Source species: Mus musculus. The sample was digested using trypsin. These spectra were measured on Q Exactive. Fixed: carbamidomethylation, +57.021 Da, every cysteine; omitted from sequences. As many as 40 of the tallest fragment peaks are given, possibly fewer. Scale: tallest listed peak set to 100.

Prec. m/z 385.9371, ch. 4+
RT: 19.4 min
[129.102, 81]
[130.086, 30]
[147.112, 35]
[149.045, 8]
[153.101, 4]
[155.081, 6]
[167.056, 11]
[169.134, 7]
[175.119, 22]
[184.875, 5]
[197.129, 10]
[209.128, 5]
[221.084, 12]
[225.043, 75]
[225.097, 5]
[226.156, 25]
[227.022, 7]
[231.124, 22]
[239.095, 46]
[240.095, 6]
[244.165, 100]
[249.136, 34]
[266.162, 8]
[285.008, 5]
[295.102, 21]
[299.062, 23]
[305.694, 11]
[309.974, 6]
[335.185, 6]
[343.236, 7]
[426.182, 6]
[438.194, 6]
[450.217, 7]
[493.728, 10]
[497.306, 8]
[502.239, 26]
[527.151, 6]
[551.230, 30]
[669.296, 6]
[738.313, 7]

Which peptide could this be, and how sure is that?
{"KHS[Phospho]PDRQDGPVPK": "very strong"}

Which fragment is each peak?
y1 147.112, y2 244.165, y3 343.236, y5 497.306, b2 266.162, b9^2+ 551.230, y1-H2O 129.102, y1-NH3 130.086, y2-H2O 226.156, b2-NH3 249.136, b3-H3PO4 335.185, b9-H3PO4^2+ 502.239, internal PDRQDG 669.296

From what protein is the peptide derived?
G-patch domain and KOW motifs-containing protein (Gpkow, Q56A08), residues 346 to 358.

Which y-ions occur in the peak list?
y1, y2, y3 and y5.

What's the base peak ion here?
It is y2 at m/z 244.165: the last 2 residues (PK), charge 1+.

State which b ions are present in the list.
b2 and b9.